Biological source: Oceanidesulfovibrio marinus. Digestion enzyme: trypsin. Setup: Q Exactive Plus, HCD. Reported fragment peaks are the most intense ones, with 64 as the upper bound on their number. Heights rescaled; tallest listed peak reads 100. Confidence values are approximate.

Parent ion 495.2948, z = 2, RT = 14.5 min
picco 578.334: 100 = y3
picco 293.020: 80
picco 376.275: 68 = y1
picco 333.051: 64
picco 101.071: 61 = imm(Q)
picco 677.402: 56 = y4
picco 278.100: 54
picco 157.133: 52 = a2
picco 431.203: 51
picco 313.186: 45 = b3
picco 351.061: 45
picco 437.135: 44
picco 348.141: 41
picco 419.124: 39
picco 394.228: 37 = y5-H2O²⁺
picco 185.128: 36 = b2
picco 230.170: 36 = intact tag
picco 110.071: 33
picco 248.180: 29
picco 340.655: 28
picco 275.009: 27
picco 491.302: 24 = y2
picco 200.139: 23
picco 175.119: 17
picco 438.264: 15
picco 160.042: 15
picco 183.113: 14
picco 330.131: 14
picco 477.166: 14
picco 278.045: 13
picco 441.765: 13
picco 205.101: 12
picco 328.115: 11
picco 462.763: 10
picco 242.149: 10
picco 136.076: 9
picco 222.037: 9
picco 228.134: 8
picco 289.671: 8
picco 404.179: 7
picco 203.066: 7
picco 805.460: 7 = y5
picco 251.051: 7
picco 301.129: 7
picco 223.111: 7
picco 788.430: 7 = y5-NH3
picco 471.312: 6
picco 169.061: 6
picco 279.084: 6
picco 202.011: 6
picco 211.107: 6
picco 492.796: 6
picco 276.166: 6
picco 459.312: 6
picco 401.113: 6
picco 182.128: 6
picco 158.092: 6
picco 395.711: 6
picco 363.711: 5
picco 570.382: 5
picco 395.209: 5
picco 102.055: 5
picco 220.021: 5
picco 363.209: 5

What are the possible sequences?
* ALQVSDK(+229.16) - confident

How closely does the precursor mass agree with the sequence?
From the calculated m/z, 495.2951, an error of -0.6 ppm follows.

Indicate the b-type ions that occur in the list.
b2 and b3.

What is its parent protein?
Peroxiredoxin (DQK91_00535, A0A6P1ZPG7), residues 159 to 165.

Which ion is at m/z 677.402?
m/z 677.402 represents y4, namely the last 4 residues (VSDK), charge 1+.